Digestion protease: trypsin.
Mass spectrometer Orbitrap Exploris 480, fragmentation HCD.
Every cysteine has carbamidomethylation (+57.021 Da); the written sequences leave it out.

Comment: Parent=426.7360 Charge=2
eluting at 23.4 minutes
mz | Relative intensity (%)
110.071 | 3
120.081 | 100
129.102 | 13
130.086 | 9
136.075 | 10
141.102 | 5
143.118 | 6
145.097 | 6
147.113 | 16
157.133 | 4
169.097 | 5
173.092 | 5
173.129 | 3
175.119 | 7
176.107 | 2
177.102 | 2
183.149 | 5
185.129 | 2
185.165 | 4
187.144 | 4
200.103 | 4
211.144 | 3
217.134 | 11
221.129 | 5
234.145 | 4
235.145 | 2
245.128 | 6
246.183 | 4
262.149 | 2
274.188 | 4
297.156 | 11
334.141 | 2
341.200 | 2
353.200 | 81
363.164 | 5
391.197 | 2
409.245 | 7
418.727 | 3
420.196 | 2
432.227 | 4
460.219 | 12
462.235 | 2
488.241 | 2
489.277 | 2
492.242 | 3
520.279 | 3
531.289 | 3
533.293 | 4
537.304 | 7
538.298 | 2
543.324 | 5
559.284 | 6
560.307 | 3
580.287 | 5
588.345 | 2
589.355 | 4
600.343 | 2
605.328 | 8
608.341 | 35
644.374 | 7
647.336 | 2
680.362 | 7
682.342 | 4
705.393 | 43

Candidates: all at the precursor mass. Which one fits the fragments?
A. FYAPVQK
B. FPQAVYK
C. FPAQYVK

C
The number of matched b and y ions is 3 for A, 6 for B and 8 for C.

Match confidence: 0.99
Assignments: imm(F) 120.081 | y1-H2O+ 129.102 | y1-NH3+ 130.086 | imm(Y) 136.075 | internal PA-CO 141.102 | y1+ 147.113 | internal PA 169.097 | internal AQ 200.103 | a2+ 217.134 | b2+ 245.128 | y2+ 246.183 | internal PAQ 297.156 | y6++ 353.200 | internal AQY 363.164 | internal QYV 391.197 | y3+ 409.245 | internal PAQY 460.219 | internal AQYV 462.235 | y4-NH3+ 520.279 | y4+ 537.304 | internal PAQYV 559.284 | y5+ 608.341 | y6+ 705.393